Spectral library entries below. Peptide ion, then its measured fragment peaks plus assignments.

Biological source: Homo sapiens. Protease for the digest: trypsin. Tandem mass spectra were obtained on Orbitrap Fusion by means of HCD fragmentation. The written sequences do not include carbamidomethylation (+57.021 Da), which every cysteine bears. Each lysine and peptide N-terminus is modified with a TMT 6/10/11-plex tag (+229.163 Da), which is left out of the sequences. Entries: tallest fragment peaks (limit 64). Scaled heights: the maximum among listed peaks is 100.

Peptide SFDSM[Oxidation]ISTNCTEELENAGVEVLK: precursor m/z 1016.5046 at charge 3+
138.055	34	?
149.532	5	?
149.538	11	?
149.544	16	?
149.552	20	?
149.558	10	?
149.565	6	?
168.065	16	?
173.458	18	?
186.076	8	?
186.087	6	int(NA)
204.087	18	?
230.170	23	intact tag
243.134	6	int(EL)
248.181	9	?
259.092	7	int(EE)
274.091	8	?
322.187	12	?
360.139	8	int(TEE)
376.275	71	y1
464.270	6	b2
489.360	65	y2
495.779	7	?
507.244	7	?
520.170	5	int(CTEE)
579.296	22	b3
588.428	43	y3
666.331	14	b4
694.805	12	?
699.461	8	y4-H2O
717.472	92	y4
729.887	7	?
749.369	6	b5-CH4SO
813.366	50	b5
816.540	24	y5
862.450	15	b6-CH4SO
873.561	100	y6
898.454	11	a6
926.449	76	b6
944.597	28	y7
949.487	8	b7-CH4SO
995.469	5	b7-H2O
1010.842	8	?
1013.482	33	b7
1041.615	6	y8-NH3
1056.480	9	?
1058.640	36	y8
1087.974	14	?
1096.517	11	b8-H2O
1114.531	16	b8
1164.578	10	b9-CH4SO
1170.671	8	?
1187.684	28	y9
1210.560	5	b9-H2O
1228.572	28	b9
1300.767	11	y10
1364.154	5	?
1388.604	17	b10
1429.811	5	y11
1489.649	8	b11
1554.693	5	b12-CH4SO
1618.689	10	b12
1683.728	6	b13-CH4SO
1747.725	9	b13
Reliability: very high, 99%